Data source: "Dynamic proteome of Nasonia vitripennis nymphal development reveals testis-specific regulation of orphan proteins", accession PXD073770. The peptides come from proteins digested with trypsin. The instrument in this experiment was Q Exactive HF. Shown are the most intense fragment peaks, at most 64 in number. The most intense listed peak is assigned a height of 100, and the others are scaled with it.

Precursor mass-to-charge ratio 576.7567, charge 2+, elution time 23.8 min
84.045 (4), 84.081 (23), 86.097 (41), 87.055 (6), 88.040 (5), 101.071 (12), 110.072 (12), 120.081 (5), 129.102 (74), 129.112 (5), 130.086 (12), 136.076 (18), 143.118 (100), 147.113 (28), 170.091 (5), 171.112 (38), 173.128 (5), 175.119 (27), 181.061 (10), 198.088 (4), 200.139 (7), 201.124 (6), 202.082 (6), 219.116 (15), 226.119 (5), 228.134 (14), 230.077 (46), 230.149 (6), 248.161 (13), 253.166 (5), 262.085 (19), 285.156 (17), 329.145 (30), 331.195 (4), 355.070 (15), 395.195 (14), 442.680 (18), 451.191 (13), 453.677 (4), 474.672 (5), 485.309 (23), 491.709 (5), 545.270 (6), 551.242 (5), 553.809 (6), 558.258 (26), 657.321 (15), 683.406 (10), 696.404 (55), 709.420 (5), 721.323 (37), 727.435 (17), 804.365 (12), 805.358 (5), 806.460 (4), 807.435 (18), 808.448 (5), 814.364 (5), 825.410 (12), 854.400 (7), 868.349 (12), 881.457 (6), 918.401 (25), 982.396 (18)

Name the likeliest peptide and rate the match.
  AVNM[Oxidation]YYM[Oxidation]TK	99%

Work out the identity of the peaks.
84.081 = immonium K-NH3, 87.055 = immonium N, 129.102 = y1-H2O, 130.086 = y1-NH3, 136.076 = immonium Y, 143.118 = a2, 147.113 = y1, 171.112 = b2, 230.149 = y2-H2O, 248.161 = y2, 285.156 = b3, 331.195 = y3-CH4SO, 395.195 = y3, 491.709 = y7++, 558.258 = y4, 657.321 = y5-CH4SO, 721.323 = y5, 868.349 = y6, 918.401 = y7-CH4SO, 982.396 = y7

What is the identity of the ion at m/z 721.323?
mz=721.323; ion=y5; description=the last 5 residues (YYMTK), charge 1+

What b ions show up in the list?
b2 and b3.

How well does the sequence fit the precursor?
Theoretical m/z = 576.7568, thus error = -0.2 ppm.